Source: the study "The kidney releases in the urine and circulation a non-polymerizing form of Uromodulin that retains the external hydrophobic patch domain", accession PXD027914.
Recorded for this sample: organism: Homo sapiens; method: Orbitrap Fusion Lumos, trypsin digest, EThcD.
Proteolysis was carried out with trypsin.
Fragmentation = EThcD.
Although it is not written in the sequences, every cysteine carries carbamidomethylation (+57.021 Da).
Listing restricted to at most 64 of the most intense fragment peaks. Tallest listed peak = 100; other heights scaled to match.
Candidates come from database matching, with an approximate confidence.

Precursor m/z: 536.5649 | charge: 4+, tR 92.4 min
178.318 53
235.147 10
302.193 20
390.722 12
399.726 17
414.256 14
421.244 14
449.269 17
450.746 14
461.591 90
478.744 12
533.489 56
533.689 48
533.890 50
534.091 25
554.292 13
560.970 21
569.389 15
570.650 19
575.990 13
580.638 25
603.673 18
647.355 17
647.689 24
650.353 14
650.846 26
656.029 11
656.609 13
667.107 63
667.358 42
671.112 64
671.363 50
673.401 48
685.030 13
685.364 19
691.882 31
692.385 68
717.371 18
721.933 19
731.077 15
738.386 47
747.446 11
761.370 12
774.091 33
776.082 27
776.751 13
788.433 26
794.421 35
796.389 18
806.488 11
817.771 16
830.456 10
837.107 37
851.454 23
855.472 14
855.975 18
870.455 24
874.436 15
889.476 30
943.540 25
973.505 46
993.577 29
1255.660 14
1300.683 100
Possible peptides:
#1 RELAQSLPVANAPGPGVIVVR, 60%
#2 other, 40%
Neutral mass: 2142.230 Da
Ion assignments: 390.722 [b(7)-H2O²⁺], 399.726 [b(7)²⁺], 569.389 [z(5)], 667.358 [b(6)-H2O], 673.401 [y(14)²⁺], 685.364 [b(6)], 721.933 [z(15)²⁺], 788.433 [c(16)²⁺], 993.577 [c(20)²⁺]